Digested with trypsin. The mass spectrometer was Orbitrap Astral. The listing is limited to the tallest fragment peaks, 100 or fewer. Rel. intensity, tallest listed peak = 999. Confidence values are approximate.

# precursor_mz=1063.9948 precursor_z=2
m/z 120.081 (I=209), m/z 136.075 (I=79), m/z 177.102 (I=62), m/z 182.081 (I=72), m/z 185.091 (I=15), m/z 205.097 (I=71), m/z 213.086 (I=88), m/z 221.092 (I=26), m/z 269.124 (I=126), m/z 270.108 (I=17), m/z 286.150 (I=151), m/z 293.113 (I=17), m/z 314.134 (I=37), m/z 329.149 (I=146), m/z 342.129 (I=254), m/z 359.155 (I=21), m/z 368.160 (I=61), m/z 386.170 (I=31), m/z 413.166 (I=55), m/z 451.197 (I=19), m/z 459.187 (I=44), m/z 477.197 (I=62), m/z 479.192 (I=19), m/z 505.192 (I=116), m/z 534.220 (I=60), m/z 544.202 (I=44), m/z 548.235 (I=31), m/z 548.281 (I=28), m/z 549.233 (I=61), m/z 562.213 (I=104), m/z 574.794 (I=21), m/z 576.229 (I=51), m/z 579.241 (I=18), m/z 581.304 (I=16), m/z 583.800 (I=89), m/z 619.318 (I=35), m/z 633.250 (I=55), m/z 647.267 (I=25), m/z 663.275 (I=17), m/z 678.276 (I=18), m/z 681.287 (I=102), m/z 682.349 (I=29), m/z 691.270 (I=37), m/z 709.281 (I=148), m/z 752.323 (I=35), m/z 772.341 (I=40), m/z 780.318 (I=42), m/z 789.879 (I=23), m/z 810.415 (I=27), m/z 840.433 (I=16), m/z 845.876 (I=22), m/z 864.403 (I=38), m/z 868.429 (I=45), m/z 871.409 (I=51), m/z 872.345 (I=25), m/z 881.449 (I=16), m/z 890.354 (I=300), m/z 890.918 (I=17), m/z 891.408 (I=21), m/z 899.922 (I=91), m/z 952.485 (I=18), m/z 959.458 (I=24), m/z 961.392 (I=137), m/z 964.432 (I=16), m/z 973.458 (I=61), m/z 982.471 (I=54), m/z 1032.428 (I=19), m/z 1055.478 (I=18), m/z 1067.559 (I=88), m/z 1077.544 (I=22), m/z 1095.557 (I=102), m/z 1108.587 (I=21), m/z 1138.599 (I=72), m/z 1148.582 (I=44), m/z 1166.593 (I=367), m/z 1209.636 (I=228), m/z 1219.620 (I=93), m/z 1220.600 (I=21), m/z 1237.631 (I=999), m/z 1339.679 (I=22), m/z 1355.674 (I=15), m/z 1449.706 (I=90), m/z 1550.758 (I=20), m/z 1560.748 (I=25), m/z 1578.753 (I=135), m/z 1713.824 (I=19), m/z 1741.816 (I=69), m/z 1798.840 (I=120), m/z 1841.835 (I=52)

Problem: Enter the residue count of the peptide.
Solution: Length: 18 residues.

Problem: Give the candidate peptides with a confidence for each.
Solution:
1. ERPPTTWNLAAPDEYGFY | confident

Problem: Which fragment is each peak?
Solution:
1237.631  b11+
1166.593  b10+
890.354  y7+
342.129  internal-PDE
1209.636  a11+
120.081  imm. F
286.150  b2+
709.281  internal-PDEYGF
329.149  y2+
961.392  y8+
1578.753  b14+
269.124  b2-NH3+
1798.840  b16+
505.192  internal-PDEY
562.213  internal-PDEYG
1095.557  b9+
1219.620  b11-H2O+
899.922  b16++
1449.706  b13+
583.800  b10++
213.086  internal-PD
1067.559  a9+
136.075  imm. Y
182.081  y1+
1138.599  a10+
205.097  internal-GF
1741.816  b15+
177.102  internal-GF-CO
973.458  b17++
549.233  y4+
368.160  y3-H2O+
413.166  internal-APDE
982.471  b8+
1841.835  y16+
871.409  b15++
868.429  b7+
1148.582  b10-H2O+
619.318  b11++
386.170  y3+
682.349  b6+
548.281  b9++
221.092  internal-YG
872.345  y7-H2O+
1560.748  b14-H2O+
789.879  b14++
1077.544  b9-H2O+
891.408  b16-NH3++
574.794  b10-H2O++
1220.600  b11-NH3+
1550.758  a14+
1713.824  a15+
1032.428  y9+
1055.478  prec-NH3++
678.276  y5+
890.918  b16-H2O++
293.113  internal-EY
840.433  a7+
581.304  b5+
185.091  internal-PD-CO

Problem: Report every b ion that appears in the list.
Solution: b2, b5, b6, b7, b8, b9, b10, b11, b13, b14, b15, b16 and b17.